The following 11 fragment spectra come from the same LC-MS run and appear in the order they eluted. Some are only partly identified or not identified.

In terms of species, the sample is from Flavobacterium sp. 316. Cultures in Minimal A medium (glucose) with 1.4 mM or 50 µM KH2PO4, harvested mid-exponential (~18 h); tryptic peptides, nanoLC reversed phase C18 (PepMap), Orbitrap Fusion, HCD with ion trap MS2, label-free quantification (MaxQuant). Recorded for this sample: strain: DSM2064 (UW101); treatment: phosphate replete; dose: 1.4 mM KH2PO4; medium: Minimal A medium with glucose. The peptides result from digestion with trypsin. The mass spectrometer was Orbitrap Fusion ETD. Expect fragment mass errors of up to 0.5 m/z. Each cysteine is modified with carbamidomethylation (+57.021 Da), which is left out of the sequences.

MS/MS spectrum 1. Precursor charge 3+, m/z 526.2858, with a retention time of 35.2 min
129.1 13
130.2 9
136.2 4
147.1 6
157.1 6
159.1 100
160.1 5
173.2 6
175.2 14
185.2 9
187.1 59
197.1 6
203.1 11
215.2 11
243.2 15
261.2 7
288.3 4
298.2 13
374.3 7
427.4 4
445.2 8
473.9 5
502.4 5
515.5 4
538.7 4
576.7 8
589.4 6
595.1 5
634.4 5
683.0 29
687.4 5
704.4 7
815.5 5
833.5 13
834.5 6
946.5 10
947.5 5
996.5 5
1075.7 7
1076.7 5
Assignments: 129.1 y1-H2O | 147.1 y1 | 159.1 a2 | 187.1 b2 | 243.2 y2-H2O | 261.2 y2 | 288.3 b3 | 374.3 y3 | 473.9 y8++ | 589.4 y5 | 595.1 y10++ | 704.4 y6 | 815.5 y7-H2O | 833.5 y7 | 834.5 y7 isotope | 946.5 y8 | 947.5 y8 isotope
Match: SVTTIEIEN[Deamidated]SKINK [firm]
Intensity explained: 60%

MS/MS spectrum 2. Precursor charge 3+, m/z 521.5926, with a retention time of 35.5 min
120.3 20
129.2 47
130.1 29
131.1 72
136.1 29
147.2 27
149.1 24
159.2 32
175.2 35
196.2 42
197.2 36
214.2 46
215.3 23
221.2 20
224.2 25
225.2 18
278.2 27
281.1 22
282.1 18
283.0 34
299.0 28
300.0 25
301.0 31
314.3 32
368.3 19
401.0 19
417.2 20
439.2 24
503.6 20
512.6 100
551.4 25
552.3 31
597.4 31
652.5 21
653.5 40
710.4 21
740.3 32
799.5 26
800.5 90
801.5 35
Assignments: 129.2 y1-H2O | 131.1 a2 | 136.1 Y immonium | 147.2 y1 | 159.2 b2 | 221.2 y3++ | 278.2 y2 | 299.0 b6++ | 597.4 b6 | 652.5 y11++ | 710.4 b7 | 740.3 y6
Match: SATEHAILNANYMK [good]
Intensity explained: 30%

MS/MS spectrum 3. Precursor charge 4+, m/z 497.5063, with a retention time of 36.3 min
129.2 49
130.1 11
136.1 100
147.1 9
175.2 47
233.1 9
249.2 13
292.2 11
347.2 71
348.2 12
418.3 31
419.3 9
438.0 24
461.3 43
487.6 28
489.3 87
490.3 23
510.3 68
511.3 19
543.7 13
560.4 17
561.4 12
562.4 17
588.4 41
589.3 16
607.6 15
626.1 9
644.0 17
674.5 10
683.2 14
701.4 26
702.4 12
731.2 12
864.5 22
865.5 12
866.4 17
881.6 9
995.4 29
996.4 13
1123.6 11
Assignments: no assignments
Match: not identified

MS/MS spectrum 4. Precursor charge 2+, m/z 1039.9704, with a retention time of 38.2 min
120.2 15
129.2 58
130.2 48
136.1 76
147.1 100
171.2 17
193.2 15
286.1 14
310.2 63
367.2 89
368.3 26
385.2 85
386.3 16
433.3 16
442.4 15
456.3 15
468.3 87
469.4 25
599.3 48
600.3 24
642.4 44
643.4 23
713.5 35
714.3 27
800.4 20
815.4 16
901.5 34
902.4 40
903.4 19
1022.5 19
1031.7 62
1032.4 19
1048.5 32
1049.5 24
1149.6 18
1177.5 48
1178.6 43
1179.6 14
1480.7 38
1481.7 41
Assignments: no assignments
Match: unidentified

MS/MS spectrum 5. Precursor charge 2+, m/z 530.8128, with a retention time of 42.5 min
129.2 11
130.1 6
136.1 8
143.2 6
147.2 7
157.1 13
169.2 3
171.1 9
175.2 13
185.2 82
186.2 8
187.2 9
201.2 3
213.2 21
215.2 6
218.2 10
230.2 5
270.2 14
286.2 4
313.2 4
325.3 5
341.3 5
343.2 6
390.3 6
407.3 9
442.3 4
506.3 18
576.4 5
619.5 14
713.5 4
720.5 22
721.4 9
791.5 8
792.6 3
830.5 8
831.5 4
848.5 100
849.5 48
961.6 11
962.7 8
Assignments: 171.1 y1-H2O | 185.2 a2 | 213.2 b2 | 270.2 b3 | 313.2 a4 | 341.3 b4 | 390.3 y3-NH3 | 407.3 y3 | 442.3 b5 | 506.3 y4 | 619.5 y5 | 713.5 a8 | 720.5 y6 | 721.4 y6 isotope | 791.5 y7 | 792.6 y7 isotope | 830.5 y8-H2O | 848.5 y8 | 849.5 y8 isotope | 961.6 y9 | 962.7 y9 isotope
Match: VLGATLVSMR[Methyl] [tentative]

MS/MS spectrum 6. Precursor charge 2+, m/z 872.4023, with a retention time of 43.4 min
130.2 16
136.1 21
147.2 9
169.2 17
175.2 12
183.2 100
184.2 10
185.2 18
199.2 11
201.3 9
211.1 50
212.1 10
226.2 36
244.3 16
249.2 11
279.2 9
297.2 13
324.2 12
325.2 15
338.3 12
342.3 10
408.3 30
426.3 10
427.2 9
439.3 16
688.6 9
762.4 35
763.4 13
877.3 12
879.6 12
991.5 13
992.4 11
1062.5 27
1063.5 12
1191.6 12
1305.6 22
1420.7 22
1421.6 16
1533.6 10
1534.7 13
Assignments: 136.1 Y immonium | 175.2 y1 | 183.2 a2 | 211.1 b2 | 324.2 b3 | 338.3 y2 | 439.3 b4 | 762.4 y5 | 763.4 y5 isotope | 877.3 y6 | 991.5 y7 | 1062.5 y8 | 1063.5 y8 isotope | 1191.6 y9 | 1305.6 y10 | 1420.7 y11 | 1421.6 y11 isotope | 1533.6 y12
Match: PIIDNEANDFNYYR [firm]
Intensity explained: 58%

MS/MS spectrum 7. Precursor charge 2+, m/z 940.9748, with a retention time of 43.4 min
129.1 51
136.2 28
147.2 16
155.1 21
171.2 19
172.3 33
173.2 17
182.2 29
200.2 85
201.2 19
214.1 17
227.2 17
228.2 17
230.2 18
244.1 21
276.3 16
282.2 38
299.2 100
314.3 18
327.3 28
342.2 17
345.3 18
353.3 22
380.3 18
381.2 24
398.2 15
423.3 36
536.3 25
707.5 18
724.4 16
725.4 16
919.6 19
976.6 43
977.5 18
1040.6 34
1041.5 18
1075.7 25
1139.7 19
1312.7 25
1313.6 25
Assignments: no assignments
Match: unassigned

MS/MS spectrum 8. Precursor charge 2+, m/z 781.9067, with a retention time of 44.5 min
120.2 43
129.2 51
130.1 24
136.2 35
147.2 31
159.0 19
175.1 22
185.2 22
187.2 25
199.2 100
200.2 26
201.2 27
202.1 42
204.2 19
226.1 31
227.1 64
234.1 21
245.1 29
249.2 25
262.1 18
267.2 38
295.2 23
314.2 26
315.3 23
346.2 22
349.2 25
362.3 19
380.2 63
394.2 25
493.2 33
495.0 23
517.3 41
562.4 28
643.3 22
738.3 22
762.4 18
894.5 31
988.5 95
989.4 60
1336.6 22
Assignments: no assignments
Match: no peptide assigned

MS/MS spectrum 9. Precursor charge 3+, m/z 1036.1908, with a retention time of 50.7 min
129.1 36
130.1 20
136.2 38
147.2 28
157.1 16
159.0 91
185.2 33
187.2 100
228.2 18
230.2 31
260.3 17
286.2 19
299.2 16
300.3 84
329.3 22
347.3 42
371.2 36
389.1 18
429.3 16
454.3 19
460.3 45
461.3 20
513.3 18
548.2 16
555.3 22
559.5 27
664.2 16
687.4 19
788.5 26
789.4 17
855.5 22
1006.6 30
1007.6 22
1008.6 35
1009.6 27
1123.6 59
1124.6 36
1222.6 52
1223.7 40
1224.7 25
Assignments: no assignments
Match: not identified

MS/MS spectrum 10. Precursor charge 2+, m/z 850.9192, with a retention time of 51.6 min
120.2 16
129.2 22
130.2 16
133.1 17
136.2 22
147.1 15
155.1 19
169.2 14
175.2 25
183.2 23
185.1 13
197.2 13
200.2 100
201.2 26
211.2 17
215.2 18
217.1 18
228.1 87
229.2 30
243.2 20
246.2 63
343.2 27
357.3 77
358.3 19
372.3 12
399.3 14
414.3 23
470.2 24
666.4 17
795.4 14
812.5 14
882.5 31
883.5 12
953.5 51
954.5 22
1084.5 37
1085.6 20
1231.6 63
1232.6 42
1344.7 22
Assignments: 120.2 F immonium | 136.2 Y immonium | 175.2 y1 | 200.2 a2 | 211.2 b2-NH3 | 228.1 b2 | 357.3 b3 | 470.2 b4 | 795.4 y6 | 882.5 y7 | 883.5 y7 isotope | 953.5 y8 | 954.5 y8 isotope | 1084.5 y9 | 1085.6 y9 isotope | 1231.6 y10 | 1232.6 y10 isotope | 1344.7 y11
Match: NIEIFMASE[Methyl]NYLSR [fair]; NIEIFMASENYLSR[Methyl] [speculative]
Same sequence; the site is what is uncertain.

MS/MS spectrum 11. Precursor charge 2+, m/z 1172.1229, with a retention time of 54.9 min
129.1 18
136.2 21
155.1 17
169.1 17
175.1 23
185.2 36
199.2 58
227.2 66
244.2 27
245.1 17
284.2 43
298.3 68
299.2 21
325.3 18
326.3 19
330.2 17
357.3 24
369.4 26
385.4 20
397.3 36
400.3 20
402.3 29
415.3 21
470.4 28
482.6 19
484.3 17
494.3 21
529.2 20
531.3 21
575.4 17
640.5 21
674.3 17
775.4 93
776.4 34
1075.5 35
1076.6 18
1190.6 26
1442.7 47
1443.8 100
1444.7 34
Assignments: 175.1 y1 | 199.2 a2 | 227.2 b2 | 298.3 b3 | 369.4 a4 | 397.3 b4 | 402.3 y3 | 531.3 y4 | 775.4 y6 | 776.4 y6 isotope | 1075.5 y9 | 1076.6 y9 isotope | 1190.6 y10 | 1443.8 y13 | 1444.7 y13 isotope
Match: IIAVLDAGFPGVN[Deamidated]TAQPFENLR [tentative]; IIAVLDAGFPGVNTAQ[Deamidated]PFENLR [tentative]
Same sequence; the site is what is uncertain.